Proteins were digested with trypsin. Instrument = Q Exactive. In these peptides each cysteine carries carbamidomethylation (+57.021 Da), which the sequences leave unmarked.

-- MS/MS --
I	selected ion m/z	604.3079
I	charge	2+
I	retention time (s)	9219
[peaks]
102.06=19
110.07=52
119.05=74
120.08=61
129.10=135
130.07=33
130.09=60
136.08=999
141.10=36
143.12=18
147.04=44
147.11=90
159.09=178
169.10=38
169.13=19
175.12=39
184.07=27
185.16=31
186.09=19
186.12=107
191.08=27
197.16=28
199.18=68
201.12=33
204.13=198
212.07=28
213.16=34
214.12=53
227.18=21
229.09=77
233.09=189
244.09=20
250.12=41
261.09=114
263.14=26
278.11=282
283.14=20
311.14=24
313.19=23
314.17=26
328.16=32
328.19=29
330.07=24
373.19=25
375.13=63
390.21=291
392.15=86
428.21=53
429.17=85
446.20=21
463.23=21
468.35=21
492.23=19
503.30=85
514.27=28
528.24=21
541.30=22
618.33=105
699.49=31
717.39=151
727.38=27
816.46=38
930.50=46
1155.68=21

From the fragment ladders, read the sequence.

The precursor sits at m/z 604.3079 with charge 2+, so the neutral mass is 1206.601 Da.

The y ladder begins at 19.018 (water plus a proton) and is read from the C-terminus:
y1 147.11: +128.09 = K
y2 204.13: +57.02 = G
y3 390.21: +186.08 = W
y4 503.30: +113.09 = L/I
y5 618.33: +115.03 = D
y6 717.39: +99.06 = V
y7 816.46: +99.07 = V
y8 930.50: +114.04 = N
MH+ minus the last y ion: 277.11 = perhaps N + Y (order unknown)

b series, N-terminal end first, starting from the mass of a proton (1.007):
b2 278.11: +277.10 = perhaps N + Y (order unknown)
b3 392.15: +114.04 = N

The steps fix (277.10 Da)NVVDLWGK, where a mass stands for residues that they leave open. I and L are not distinguished.

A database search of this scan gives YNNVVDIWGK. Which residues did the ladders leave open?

YN accounts for the 277.10 gap (calc. 277.106).
The peptide's calculated mass is 1206.603 Da.

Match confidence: 99%
Ion assignments: [(136.08, "immonium Y"), (390.21, "y3"), (278.11, "b2"), (204.13, "y2"), (159.09, "immonium W"), (717.39, "y6"), (129.10, "y1-H2O"), (261.09, "b2-NH3"), (186.12, "y2-H2O"), (618.33, "y5"), (147.11, "y1"), (392.15, "b3"), (503.30, "y4"), (229.09, "NN internal"), (375.13, "b3-NH3"), (130.09, "y1-NH3"), (214.12, "NV internal"), (428.21, "NVVD internal"), (930.50, "y8"), (250.12, "a2"), (816.46, "y7"), (328.16, "NNV internal"), (328.19, "VDI internal"), (514.27, "y9-NH3++"), (314.17, "VVD internal"), (373.19, "y3-NH3"), (313.19, "NVV internal")]